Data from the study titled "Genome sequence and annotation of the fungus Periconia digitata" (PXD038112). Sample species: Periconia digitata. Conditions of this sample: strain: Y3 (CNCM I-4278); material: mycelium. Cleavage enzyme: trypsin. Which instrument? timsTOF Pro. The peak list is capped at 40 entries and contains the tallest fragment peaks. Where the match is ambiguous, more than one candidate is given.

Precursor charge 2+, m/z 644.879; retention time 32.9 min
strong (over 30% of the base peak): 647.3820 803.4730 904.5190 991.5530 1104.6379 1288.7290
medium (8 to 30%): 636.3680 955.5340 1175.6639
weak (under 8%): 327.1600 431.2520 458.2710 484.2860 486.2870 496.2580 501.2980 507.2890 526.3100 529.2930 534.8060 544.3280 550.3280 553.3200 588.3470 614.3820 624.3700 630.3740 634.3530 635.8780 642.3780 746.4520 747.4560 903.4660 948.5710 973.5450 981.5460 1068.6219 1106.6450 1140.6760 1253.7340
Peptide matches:
1) IALSTGVPYVLR 0.99
PTMs: none
Elemental formula: C60H101N15O16
Measured neutral mass: 1287.743 Da
Residues the ladder does not order: Y9-R12
Annotation:
- y4, 550.3280
- y5, 647.3820
- y6, 746.4520
- y7, 803.4730
- y8, 904.5190
- y9, 991.5530
- y10, 1104.6379
- y11, 1175.6639
- y11++, 588.3470
- b5, 486.2870
- b7, 642.3780
- y9-H2O, 973.5450
- b7-H2O, 624.3700
- a7, 614.3820
- prec-H2O++, 635.8780
- prec-NH3++, 636.3680